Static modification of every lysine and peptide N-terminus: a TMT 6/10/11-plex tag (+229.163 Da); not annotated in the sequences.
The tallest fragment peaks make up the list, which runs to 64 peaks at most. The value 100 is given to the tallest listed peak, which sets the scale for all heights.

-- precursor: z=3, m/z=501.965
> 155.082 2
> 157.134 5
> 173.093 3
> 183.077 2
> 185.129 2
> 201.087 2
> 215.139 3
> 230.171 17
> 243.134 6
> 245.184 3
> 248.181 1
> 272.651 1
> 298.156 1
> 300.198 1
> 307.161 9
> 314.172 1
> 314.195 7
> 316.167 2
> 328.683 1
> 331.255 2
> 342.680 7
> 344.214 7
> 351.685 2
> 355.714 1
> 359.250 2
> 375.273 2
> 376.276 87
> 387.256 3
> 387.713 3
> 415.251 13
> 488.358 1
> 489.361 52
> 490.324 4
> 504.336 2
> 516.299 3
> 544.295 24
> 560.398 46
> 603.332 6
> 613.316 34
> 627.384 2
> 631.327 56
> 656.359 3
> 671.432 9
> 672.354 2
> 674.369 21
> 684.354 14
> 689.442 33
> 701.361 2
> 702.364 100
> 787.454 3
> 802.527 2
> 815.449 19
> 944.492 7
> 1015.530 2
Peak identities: internal-AI-CO (157.13); internal-AE-CO (173.09); internal-AE-H2O (183.08); internal-AI (185.13); internal-AE (201.09); internal-IE-CO (215.14); tag ion (230.17); internal-IE (243.13); y2 2+ (245.18); internal-AIE (314.17); b1 (344.21); y1-NH3 (359.25); y1 (376.28); a2 (387.26); b2 (415.25); y2 (489.36); a3 (516.30); b3 (544.30); y3 (560.40); a4 (603.33); b4-H2O (613.32); b4 (631.33); y4-H2O (671.43); a5 (674.37); b5-H2O (684.35); y4 (689.44); b5 (702.36); a6 (787.45); y5 (802.53); b6 (815.45); b7 (944.49); b8 (1015.53)
Best hit: NAESAIEALK (very strong)
Modifications: only the fixed ones; Chemical formula: C60[13C]8H116N14[15N]2O21; Backbone bonds with an ion: 9 of 9; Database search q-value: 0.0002; Source protein: Calcium-transporting ATPase sarcoplasmic/endoplasmic reticulum type (SERCA, P22700); Residues: 111-120; Species: Drosophila melanogaster; Precursor neutral mass: 1502.873 Da; Order not shown by the fragments: none

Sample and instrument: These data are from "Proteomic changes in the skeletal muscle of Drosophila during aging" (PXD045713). Species sampled: Drosophila melanogaster. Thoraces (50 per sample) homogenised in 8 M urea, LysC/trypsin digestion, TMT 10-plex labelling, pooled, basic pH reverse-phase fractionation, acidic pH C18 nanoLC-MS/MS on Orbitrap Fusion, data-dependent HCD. Experimental condition: run type: fraction series; strain: w1118; material: thorax (skeletal muscle), male; mixed conditions: age 1 week and 8 weeks; fraction: 14. Proteolysis was carried out with trypsin. Acquisition details: instrument Orbitrap Fusion, fragmentation HCD.